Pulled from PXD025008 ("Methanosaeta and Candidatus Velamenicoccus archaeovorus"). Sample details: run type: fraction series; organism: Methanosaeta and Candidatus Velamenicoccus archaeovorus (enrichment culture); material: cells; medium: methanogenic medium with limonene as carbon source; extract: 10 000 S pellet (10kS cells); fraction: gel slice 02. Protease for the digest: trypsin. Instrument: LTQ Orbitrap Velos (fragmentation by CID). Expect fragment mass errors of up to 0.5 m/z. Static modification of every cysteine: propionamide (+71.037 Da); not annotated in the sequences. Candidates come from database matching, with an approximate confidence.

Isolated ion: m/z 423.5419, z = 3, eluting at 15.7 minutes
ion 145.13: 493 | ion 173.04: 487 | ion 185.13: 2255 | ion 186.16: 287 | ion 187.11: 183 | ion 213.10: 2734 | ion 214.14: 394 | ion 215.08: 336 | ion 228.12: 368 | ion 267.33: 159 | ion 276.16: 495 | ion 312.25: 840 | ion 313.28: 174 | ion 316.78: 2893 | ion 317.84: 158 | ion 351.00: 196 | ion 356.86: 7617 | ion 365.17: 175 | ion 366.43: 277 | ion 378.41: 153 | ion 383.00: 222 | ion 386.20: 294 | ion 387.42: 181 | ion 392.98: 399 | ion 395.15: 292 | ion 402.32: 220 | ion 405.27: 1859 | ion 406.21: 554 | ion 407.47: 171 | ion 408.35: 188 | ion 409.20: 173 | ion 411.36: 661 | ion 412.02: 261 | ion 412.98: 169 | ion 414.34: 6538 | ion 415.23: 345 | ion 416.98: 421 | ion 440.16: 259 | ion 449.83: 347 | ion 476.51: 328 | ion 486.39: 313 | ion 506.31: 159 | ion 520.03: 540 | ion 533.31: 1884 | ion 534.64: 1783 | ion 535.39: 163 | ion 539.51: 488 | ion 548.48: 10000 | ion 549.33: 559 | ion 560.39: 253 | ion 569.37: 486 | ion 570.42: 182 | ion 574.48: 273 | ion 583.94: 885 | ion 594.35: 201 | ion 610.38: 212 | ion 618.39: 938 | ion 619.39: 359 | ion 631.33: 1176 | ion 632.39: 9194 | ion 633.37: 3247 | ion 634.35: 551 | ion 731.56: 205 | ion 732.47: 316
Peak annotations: [(386.20, "y7++"), (486.39, "y9++"), (534.64, "y10++"), (356.86, "y10+++"), (569.37, "b6"), (173.04, "a2"), (570.42, "b6 iso1")]
Likeliest peptide: EAPEAAESISHK (0.90)
PTMs: none
Elemental formula: C53H85N15O21
Theoretical neutral mass: 1267.6044 Da
Precursor mass error: -0.5 ppm
Stretches of unproven order: E1-A2, E4-A5, E7-K12